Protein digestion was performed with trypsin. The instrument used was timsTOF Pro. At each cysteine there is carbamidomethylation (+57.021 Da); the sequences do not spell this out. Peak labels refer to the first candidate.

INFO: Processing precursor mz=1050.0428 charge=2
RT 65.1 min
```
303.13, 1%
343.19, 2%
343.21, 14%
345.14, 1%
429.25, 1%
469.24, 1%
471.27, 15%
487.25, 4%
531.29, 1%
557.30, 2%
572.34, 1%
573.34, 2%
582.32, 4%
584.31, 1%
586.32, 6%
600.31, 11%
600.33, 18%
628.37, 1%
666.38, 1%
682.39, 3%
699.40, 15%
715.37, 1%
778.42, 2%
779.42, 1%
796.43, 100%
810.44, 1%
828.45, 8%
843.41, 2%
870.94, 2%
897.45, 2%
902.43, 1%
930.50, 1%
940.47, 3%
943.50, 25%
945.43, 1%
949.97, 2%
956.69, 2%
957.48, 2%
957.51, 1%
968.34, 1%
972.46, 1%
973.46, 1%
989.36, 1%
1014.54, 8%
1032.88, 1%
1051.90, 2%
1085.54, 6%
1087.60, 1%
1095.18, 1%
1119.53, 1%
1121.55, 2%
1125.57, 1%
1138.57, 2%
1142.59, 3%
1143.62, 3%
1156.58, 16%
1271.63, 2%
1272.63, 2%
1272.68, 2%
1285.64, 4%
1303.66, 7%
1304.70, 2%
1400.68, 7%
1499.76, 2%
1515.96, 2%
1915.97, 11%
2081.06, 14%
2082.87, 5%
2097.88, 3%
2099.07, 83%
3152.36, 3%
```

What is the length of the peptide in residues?
19 residues long.

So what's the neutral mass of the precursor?
The expression (m/z − 1.00728) × 2 evaluates to 2098.071 Da.

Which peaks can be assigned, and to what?
* 343.21 = y3 +PAR
* 471.27 = y4 +Q
* 600.31 = y5 +E
* 796.43 = y7 +PV
* 943.50 = y8 +F
* 1014.54 = y9 +A
* 1142.59 = y10 +Q
* 1271.63 = y11 +E
* 870.94 = y15(2+)
* 487.25 = b5
* 600.33 = b6 +I
* 699.40 = b7 +V
* 828.45 = b8 +E
* 957.48 = b9 +E
* 1085.54 = b10 +Q
* 1156.58 = b11 +A
* 1303.66 = b12 +F
* 1400.68 = b13 +P
* 1499.76 = b14 +V
* 778.42 = y7-H2O
* 1125.57 = y10-NH3
* 469.24 = b5-H2O
* 582.32 = b6-H2O
* 810.44 = b8-H2O
* 940.47 = b9-NH3
* 1138.57 = b11-H2O
* 1285.64 = b12-H2O
* 572.34 = a6
* 2099.07 = precursor
* 303.13 = int(SSQ)
* 1272.63 = y11 iso1

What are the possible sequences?
1. AISSQIVEEQAFPVEQPAR [99%]

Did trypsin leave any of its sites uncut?
No, none.